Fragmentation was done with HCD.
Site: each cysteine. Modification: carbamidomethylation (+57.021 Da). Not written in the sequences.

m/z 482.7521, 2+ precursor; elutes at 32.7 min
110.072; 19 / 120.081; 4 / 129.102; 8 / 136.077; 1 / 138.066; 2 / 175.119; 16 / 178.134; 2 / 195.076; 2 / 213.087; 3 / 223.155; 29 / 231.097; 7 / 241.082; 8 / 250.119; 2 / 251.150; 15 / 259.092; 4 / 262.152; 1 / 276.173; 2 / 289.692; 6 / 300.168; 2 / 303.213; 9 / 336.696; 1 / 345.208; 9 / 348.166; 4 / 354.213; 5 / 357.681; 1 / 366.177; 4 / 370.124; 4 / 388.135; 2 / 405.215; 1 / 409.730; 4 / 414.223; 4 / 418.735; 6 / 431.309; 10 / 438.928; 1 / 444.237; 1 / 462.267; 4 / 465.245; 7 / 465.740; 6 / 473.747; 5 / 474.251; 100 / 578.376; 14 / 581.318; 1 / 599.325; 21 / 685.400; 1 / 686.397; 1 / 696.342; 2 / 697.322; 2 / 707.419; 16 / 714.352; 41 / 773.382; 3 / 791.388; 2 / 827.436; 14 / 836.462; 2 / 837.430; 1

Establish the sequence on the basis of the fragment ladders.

Precursor at m/z 482.7521 and 2+, hence neutral mass 963.490 Da.

Reading the y ions from the C-terminus, with water plus a proton (19.018) as the start:
y1 175.119: +156.101 = R
y2 262.152: +87.033 = S
y4 462.267: +200.115 = a gap, perhaps L/I + S, or T + V
y5 599.325: +137.058 = H
y6 714.352: +115.027 = D
y7 827.436: +113.084 = L/I
What remains between the final y ion and the whole peptide (MH+)? 137.06 = H

The b ions, taken from the N-terminus, build up from a proton (1.007):
b2 251.150: +250.143 = a gap, perhaps H + L/I
b3 366.177: +115.027 = D

Reading, N- to C-terminus: HLDH<200.115>SR (unresolved stretches are given as masses). L is written for L/I.

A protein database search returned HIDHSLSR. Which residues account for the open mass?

The gap of 200.115 is SL, calculated 200.116.
The whole peptide comes to 963.489 Da, against 963.490 measured.

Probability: 99%
Assigned peaks: y1 175.119, y2 262.152, y4 462.267, y5 599.325, y5(2+) 300.168, y6 714.352, y6(2+) 357.681, y7 827.436, y7(2+) 414.223, b2 251.150, b3 366.177, y5-H2O 581.318, y6-H2O 696.342, y6-NH3 697.322, y7-H2O(2+) 405.215, b3-H2O 348.166, a2 223.155, prec-H2O(2+) 473.747, H immonium 110.072